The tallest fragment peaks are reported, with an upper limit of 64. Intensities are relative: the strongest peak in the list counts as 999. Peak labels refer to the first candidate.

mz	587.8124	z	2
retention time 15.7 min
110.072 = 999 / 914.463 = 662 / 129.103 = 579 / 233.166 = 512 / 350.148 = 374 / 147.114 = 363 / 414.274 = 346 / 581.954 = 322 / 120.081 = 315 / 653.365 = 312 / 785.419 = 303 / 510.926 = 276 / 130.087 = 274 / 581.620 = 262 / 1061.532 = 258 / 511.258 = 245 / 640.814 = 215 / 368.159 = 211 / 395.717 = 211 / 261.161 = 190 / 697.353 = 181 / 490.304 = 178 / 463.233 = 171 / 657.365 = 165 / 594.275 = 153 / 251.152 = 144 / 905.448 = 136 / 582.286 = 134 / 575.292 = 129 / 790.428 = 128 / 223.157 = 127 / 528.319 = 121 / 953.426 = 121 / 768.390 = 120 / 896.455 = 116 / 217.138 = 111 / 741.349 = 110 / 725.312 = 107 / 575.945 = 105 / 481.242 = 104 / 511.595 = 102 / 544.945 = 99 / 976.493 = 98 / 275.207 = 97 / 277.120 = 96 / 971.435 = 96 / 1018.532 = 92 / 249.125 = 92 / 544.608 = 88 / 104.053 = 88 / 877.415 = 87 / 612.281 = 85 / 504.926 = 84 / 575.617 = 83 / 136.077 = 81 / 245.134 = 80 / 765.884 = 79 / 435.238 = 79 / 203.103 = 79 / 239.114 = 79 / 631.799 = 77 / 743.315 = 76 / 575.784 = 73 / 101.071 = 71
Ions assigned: y1 147.114, y4 414.274, y5 528.319, y6 657.365, y7 785.419, y8 914.463, y9 1061.532, b2 261.161, y1-H2O 129.103, y1-NH3 130.087, y7-NH3 768.390, y8-H2O 896.455, a2 233.166, immonium Q 101.071, immonium F 120.081
Proposed sequence: IFEQENPGIK (confident)
PTMs: none
Elemental formula: C53H83N13O17
Monoisotopic mass: 1173.6030 Da
Precursor mass error: +6.2 ppm
Backbone bonds with an ion: 7 of 9
Source protein: Bacterial extracellular solute-binding protein (DEACI_0577, A0A8S0XBP5)
Location: 65-74
Organism: Acididesulfobacillus acetoxydans
Residues whose order the peaks leave open: P7-I9
Apparently also in the isolation window: ETHLMMLDHYSQKK (3+, m/z 587.62): y2 275.207, b3 368.159, b4 481.242, y4 490.304, b5 612.281, y5 653.365, y6 790.428, y7 905.448, b8 971.435, y8 1018.532

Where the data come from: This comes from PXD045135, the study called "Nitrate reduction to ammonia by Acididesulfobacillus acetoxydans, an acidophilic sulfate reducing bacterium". The analysed material came from Acididesulfobacillus acetoxydans. The digest was prepared with trypsin. Instrument: Orbitrap Exploris 480 (fragmentation by HCD).